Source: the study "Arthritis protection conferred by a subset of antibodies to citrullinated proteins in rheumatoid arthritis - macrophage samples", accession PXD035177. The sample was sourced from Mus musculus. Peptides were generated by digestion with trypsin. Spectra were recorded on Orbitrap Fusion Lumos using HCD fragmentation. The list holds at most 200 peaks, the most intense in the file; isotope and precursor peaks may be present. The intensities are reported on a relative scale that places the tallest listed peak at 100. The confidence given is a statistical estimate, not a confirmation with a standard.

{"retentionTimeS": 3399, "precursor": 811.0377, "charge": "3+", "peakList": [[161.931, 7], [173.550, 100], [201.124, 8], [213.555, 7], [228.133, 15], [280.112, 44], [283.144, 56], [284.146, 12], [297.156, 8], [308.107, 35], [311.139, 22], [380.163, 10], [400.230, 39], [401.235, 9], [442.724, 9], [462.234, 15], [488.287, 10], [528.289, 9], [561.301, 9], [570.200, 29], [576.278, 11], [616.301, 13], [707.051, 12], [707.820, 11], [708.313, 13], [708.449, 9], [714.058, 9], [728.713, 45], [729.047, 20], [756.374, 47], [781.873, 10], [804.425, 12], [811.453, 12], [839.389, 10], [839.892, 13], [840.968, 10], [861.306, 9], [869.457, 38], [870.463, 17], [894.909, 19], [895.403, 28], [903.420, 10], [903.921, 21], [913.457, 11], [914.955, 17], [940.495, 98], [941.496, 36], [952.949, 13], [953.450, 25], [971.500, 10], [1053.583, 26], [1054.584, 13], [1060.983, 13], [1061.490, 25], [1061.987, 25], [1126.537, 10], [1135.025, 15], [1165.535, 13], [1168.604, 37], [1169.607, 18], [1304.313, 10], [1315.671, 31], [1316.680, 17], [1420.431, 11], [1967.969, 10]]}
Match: YFSEVQDSNSFWHSGVVWEK
Estimated probability: 90%
Mods: none | Formula: C113H151N27O34 | Backbone bonds with an ion: 8 of 19 | From protein: Sterile alpha motif domain-containing protein 9-like (Samd9l, Q69Z37) | Position in protein: 1473-1492 | Protein's organism: Mus musculus | Order not shown by the fragments: Y1-F2, S3-E4, S8-H13, S14-V16, W18-K20
Ion assignments: a2 283.144 | a2 M+1 284.146 | b2 311.139 | b3-H2O 380.163 | y3 462.234 | y4 561.301 | y13++ 781.873 | y7 804.425 | y14++ 839.389 | y14++ M+1 839.892 | y15-NH3++ 894.909 | y15-NH3++ M+1 895.403 | y15++ 903.420 | y15++ M+1 903.921 | y16++ 952.949 | y16++ M+1 953.450 | y18++ 1060.983 | y18++ M+1 1061.490 | y18++ M+2 1061.987